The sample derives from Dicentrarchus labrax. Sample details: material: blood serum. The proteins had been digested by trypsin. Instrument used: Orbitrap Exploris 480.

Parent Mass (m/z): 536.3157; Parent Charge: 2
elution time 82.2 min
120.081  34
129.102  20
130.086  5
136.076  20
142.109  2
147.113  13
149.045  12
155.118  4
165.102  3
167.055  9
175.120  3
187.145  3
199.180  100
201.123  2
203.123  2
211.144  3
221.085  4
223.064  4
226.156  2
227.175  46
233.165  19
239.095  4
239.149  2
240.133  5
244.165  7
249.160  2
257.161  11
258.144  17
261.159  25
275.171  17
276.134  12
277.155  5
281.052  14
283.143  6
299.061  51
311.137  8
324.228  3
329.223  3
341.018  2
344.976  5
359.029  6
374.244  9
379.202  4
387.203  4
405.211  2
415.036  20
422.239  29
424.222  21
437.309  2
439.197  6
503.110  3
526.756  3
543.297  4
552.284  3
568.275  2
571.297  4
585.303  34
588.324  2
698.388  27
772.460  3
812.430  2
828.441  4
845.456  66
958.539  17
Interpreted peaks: 147.113 is y1, 275.171 is y2, 422.239 is y3, 585.303 is y4, 698.388 is y5, 845.456 is y6, 958.539 is y7, 227.175 is b2, 374.244 is b3, 129.102 is y1-H2O, 130.086 is y1-NH3, 257.161 is y2-H2O, 258.144 is y2-NH3, 405.211 is y3-NH3, 568.275 is y4-NH3, 199.180 is a2, 233.165 is internal LF-CO, 249.160 is internal LY-CO, 261.159 is internal LF, 276.134 is internal FQ, 277.155 is internal LY, 283.143 is internal YF-CO, 311.137 is internal YF, 424.222 is internal FLY, 439.197 is internal YFQ, 552.284 is internal LYFQ, 120.081 is imm F, 136.076 is imm Y
Possible identities:
1. ILFLYFQK (prob. 99%)
Modifications: none | Molecular formula: C56H82N10O11 | Calculated mass: 1070.6165 Da | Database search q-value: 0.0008 | Protein match: Immunoglobulin domain-containing protein (LOC127362741, A0A8P4G9F5) | Taxon: Dicentrarchus labrax | Observed mass: 1070.617 Da